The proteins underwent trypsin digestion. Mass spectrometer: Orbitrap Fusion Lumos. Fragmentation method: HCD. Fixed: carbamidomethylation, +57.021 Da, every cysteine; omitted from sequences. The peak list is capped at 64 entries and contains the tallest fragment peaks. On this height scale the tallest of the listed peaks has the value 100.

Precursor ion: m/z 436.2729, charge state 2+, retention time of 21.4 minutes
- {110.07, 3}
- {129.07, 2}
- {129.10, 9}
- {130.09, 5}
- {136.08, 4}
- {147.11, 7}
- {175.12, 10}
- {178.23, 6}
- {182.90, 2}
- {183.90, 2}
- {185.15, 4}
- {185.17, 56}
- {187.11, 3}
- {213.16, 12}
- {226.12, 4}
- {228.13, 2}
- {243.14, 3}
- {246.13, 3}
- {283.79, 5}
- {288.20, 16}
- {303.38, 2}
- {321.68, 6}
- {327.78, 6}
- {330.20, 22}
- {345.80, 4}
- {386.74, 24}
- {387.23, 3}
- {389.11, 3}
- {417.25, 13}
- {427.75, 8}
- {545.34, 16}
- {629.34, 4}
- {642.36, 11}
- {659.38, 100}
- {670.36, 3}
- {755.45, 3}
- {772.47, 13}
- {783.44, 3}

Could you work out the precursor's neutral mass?
870.531 Da, i.e. (m/z − 1.00728) × 2.

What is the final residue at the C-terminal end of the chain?
R, arginine.

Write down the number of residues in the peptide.
Residue count: 7.

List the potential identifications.
VINKELR, 99%

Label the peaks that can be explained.
- y5, 659.38
- a2, 185.17
- y6++, 386.74
- y5++, 330.20
- y4, 545.34
- y2, 288.20
- y6, 772.47
- y3, 417.25
- b2, 213.16
- y5-NH3, 642.36
- y1, 175.12
- y5-NH3++, 321.68
- y6-NH3, 755.45
- int NK, 243.14
- int IN, 228.13

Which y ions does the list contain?
y1, y2, y3, y4, y5 and y6.

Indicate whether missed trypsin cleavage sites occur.
n = 1; after K4.